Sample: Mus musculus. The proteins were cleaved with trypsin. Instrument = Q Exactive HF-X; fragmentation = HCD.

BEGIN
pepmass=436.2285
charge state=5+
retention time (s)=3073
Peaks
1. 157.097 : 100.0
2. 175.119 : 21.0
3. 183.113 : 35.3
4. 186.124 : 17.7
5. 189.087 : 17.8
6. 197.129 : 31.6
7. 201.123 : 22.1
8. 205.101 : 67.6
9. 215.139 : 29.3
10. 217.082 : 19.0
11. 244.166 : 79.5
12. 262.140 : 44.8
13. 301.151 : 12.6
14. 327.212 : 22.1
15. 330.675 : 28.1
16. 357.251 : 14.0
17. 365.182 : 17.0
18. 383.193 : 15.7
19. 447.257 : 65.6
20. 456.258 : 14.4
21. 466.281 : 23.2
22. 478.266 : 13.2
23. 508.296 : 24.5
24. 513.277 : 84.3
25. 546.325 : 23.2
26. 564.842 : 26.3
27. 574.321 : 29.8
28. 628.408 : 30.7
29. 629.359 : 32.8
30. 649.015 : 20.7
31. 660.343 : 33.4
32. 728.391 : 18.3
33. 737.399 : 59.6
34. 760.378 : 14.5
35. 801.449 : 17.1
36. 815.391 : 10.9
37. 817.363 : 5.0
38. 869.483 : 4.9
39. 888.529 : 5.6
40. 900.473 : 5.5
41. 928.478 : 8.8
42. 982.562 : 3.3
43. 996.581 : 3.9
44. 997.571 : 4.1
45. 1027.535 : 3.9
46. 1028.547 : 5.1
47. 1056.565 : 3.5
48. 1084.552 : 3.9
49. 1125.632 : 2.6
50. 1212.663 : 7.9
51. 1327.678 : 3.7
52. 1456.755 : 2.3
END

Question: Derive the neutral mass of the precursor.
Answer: 2176.106 Da, the result of (m/z minus 1.00728) times 5.

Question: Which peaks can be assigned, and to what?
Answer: 262.140 [y2] | 447.257 [y4] | 546.325 [y5] | 508.296 [y9^2+] | 564.842 [y10^2+] | 629.359 [y11^2+] | 737.399 [y13^2+] | 801.449 [y14^2+] | 649.015 [y17^3+] | 997.571 [y9-H2O] | 1456.755 [y13-NH3] | 728.391 [y13-H2O^2+] | 205.101 [a2] | 301.151 [GKD internal]

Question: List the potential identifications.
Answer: TMDDLKSEELAREIVGKDK
Conf.: 99%
Could also be: -